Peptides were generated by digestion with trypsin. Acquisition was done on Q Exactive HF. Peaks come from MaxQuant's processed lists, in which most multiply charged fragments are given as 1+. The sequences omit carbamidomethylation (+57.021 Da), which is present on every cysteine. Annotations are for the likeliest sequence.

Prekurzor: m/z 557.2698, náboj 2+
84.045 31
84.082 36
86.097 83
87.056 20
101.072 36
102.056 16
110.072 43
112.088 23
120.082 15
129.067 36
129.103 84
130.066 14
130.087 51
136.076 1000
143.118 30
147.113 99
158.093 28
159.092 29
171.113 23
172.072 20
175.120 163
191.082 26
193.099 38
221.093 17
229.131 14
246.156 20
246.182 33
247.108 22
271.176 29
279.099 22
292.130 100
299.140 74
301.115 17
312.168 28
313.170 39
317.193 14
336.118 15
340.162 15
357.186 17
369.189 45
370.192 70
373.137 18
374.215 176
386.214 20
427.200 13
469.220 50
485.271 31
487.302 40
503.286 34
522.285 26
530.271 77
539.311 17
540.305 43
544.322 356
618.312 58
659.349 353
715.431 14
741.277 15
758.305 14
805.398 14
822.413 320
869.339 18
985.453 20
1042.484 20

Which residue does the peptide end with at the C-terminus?
Arginine [R].

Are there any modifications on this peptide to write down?
No.

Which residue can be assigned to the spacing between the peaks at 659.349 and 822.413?
Delta = 163.064; match: tyrosine (Y) (residue mass 163.063).

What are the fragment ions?
| m/z | ion |
|---|---|
| 175.120 | y1 |
| 246.156 | y2 |
| 317.193 | y3 |
| 374.215 | y4 |
| 487.302 | y5 |
| 544.322 | y6 |
| 659.349 | y7 |
| 822.413 | y8 |
| 1042.484 | y10 |
| 129.067 | b2 |
| 292.130 | b3 |
| 158.093 | y1-NH3 |
| 229.131 | y2-NH3 |
| 357.186 | y4-NH3 |
| 805.398 | y8-NH3 |
| 101.072 | a2 |
| 143.118 | int GI-CO |
| 171.113 | int GI |
| 193.099 | int GY-CO |
| 221.093 | int GY |
| 279.099 | int YD |
| 336.118 | int YDG |
| 86.097 | imm. L/I |
| 112.088 | imm. R-NH3 |
| 136.076 | imm. Y |

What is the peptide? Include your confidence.
AGYYDGIGAAR - 99%

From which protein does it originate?
Glucose-6-phosphate 1-dehydrogenase (zwf, A0ABY3ZA83), residues 245 to 255.

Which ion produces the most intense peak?
Peak at m/z 136.076, assigned imm. Y: the immonium ion of tyrosine.

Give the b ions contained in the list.
b2 and b3.